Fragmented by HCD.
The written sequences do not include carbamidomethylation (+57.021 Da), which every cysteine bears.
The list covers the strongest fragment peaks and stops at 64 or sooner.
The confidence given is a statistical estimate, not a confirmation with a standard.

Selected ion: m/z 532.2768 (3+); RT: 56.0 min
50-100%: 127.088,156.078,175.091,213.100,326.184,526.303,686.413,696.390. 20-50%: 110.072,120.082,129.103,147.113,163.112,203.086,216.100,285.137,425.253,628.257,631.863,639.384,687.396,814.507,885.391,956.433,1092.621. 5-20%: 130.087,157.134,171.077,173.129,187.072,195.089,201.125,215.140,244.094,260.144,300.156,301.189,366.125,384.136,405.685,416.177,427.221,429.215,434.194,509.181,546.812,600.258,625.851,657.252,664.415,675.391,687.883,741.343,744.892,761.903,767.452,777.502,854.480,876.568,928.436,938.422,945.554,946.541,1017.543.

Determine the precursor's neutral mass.
It comes to 1593.809 Da, via (m/z − 1.00728) × 3.

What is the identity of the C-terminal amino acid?
H = histidine.

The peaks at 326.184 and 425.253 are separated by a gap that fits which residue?
A gap of 99.069 fits valine (V), residue mass 99.068.

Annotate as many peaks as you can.
526.303 -> y5, 213.100 -> y2, 326.184 -> y3, 156.078 -> y1, 956.433 -> b9, 628.257 -> b5, 885.391 -> b8, 285.137 -> b2, 110.072 -> imm. H, 216.100 -> int. SGA, 120.082 -> imm. F, 425.253 -> y4, 639.384 -> y6, 195.089 -> y2-H2O, 854.480 -> y9, 201.125 -> int. LS, 434.194 -> b8-H2O++, 173.129 -> int. LS-CO, 741.343 -> b6, 938.422 -> b9-H2O, 416.177 -> b3, 215.140 -> int. IT, 384.136 -> int. HMD, 405.685 -> b7-H2O++, 928.436 -> a9, 767.452 -> y8

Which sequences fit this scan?
FHMDPLSGAITVIGH
Conf.: 99%

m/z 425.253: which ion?
m/z 425.253 is due to y4, that is, the last 4 residues (VIGH), charge 1+.